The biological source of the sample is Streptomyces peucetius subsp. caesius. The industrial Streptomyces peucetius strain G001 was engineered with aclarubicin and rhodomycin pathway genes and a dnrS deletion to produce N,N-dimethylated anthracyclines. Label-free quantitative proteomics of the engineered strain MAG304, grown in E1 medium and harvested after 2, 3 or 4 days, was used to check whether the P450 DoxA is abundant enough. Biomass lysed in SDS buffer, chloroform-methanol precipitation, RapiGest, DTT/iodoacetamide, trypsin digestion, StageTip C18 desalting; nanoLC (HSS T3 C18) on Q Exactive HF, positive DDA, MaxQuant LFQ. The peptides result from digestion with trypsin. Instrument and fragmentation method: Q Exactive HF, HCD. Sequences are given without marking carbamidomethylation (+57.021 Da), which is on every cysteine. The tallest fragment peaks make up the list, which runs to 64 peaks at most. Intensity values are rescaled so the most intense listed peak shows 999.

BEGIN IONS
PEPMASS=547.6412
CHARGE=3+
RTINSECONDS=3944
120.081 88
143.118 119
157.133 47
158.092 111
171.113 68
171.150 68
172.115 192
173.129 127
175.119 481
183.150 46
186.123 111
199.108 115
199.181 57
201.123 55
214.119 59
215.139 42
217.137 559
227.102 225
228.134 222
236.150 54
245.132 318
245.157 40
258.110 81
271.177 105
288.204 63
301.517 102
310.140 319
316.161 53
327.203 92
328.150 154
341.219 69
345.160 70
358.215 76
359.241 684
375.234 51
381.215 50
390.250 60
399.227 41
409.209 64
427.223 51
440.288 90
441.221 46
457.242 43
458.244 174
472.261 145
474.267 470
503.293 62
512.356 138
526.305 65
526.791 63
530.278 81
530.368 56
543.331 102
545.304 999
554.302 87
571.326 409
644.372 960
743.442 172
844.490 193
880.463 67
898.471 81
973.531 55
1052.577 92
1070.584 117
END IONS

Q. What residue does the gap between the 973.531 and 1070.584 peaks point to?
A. Between the peaks lies a gap of 97.053, matching proline (P), for which the residue mass is 97.053.

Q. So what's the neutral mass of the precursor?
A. Result 1639.902 Da; calc: (m/z − 1.00728) × 3.

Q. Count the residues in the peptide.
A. 15 residues in total.

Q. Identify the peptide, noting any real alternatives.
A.
  MLINVPETVVADALR - 99%

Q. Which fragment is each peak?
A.
143.118 → internal VA-CO
158.092 → y1-NH3+
171.113 → internal VA
173.129 → internal TV-CO
175.119 → y1+
186.123 → internal NV-CO
199.108 → internal PE-CO
201.123 → internal TV
214.119 → internal NV
217.137 → a2+
227.102 → internal PE
228.134 → internal IN
245.132 → b2+
258.110 → internal ADA
271.177 → y2-NH3+
288.204 → y2+
310.140 → internal PET-H2O
327.203 → internal INV
328.150 → internal PET
341.219 → internal LIN
358.215 → b3+
359.241 → y3+
427.223 → internal VPET
440.288 → internal LINV
457.242 → y4-NH3+
472.261 → b4+
474.267 → y4+
526.791 → y10-H2O++
543.331 → a5+
545.304 → y5+
554.302 → b5-NH3+
571.326 → b5+
644.372 → y6+
743.442 → y7+
844.490 → y8+
880.463 → b8-H2O+
898.471 → b8+
973.531 → y9+
1052.577 → y10-H2O+
1070.584 → y10+

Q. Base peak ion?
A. The ion y5+ gives the peak at m/z 545.304; it corresponds to the last 5 residues (ADALR), charge 1+.

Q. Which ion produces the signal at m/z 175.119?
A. The peak at m/z 175.119 is the ion y1+, which here means the last residue (R), charge 1+.